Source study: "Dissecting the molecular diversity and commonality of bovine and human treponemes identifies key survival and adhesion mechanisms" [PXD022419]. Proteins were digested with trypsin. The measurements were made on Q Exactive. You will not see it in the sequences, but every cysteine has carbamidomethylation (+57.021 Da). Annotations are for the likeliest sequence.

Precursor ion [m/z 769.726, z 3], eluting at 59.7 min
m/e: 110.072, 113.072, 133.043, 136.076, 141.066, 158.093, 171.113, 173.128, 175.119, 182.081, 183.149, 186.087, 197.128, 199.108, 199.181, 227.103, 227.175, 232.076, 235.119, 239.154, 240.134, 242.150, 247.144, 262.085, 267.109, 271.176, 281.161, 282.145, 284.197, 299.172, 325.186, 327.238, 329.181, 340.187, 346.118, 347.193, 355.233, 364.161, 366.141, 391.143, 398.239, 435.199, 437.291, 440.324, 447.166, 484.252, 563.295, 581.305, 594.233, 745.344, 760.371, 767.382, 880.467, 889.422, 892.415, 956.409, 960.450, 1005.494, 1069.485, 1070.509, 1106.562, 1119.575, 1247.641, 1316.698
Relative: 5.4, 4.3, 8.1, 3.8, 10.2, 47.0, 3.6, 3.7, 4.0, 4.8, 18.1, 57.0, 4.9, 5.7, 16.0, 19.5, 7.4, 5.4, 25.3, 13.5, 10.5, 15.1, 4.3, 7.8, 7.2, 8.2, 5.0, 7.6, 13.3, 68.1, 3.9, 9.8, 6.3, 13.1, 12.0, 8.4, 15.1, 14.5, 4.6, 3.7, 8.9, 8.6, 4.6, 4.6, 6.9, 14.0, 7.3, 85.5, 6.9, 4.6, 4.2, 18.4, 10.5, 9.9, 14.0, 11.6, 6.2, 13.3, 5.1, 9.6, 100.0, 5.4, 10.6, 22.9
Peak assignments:
ion	m/z
y3	347.193
y4	484.252
y5	581.305
y6	767.382
y7	880.467
y9	1106.562
y11	1316.698
b2	186.087
b3	299.172
b4	398.239
y3-H2O	329.181
y5-H2O	563.295
b3-H2O	281.161
b3-NH3	282.145
b10-H2O	1070.509
a2	158.093
a3	271.176
internal-PE-CO	199.108
internal-PE	227.103
internal-CA	232.076
internal-PH	235.119
internal-VF	247.144
internal-TC	262.085
internal-HE	267.109
internal-AIV	284.197
internal-NPI	325.186
internal-IPE	340.187
internal-CAN	346.118
internal-PHE	364.161
internal-PHEA	435.199
internal-TCAN	447.166
imm. H	110.072
imm. C(cam)	133.043
Likeliest peptide: NAIVFTCANPIPEIWPHEAK (confidence 0.99)
Mods: only the fixed ones
Chemical formula: C106H159N27O29S
Monoisotopic mass: 2306.1518 Da
Source protein: Malate dehydrogenase (TPE_1890, S6A8T0)
Observed mass: 2306.156 Da